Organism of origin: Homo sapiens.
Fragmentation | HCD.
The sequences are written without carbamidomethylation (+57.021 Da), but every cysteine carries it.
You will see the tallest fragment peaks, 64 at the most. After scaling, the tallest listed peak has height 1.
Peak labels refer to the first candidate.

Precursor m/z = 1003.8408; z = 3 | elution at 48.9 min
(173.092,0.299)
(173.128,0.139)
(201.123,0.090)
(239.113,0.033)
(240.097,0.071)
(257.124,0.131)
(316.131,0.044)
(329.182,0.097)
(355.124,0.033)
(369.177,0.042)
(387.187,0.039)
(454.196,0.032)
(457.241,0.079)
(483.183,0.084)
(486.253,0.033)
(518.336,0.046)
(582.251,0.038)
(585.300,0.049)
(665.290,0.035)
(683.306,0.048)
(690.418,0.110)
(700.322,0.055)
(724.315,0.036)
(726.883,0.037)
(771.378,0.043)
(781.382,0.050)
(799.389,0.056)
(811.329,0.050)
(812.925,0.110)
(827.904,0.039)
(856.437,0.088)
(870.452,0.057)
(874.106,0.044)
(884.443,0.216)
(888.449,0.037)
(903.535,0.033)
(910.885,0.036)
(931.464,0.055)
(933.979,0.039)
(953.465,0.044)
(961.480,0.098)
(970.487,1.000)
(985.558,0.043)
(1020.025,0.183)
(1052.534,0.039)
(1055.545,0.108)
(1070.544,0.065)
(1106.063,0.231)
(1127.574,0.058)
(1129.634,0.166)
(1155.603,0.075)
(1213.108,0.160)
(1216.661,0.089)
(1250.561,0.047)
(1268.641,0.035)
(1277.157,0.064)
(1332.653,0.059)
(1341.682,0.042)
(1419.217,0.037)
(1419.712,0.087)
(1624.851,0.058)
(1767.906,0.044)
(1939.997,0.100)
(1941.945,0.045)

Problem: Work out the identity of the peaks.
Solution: 173.092 [y2]; 690.418 [y7]; 903.535 [y9]; 1129.634 [y11]; 1216.661 [y12]; 1624.851 [y16]; 812.925 [y16(2+)]; 856.437 [y17(2+)]; 1939.997 [y19]; 970.487 [y19(2+)]; 1020.025 [y20(2+)]; 1055.545 [y21(2+)]; 1106.063 [y22(2+)]; 1155.603 [y23(2+)]; 1213.108 [y24(2+)]; 1277.157 [y25(2+)]; 201.123 [b2]; 329.182 [b3]; 457.241 [b4]; 585.300 [b5]; 700.322 [b6]; 799.389 [b7]; 1070.544 [b10]; 1419.217 [b27(2+)]; 961.480 [y19-H2O(2+)]; 1268.641 [y25-NH3(2+)]; 1332.653 [y26-NH3(2+)]; 683.306 [b6-NH3]; 781.382 [b7-H2O]; 953.465 [b9-H2O]; 1052.534 [b10-H2O]; 173.128 [a2]; 257.124 [QQ internal]; 316.131 [PMS internal]; 387.187 [DVTA internal]; 518.336 [PPPLL internal]; 1419.712 [b27(2+) iso1]

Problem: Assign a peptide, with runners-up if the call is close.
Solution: SLQQQDVTAVPMSPSSHSPEGRPPPLLPG
Match confidence: high

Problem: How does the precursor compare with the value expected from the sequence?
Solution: Theoretical m/z = 1003.8415, thus error = -0.7 ppm.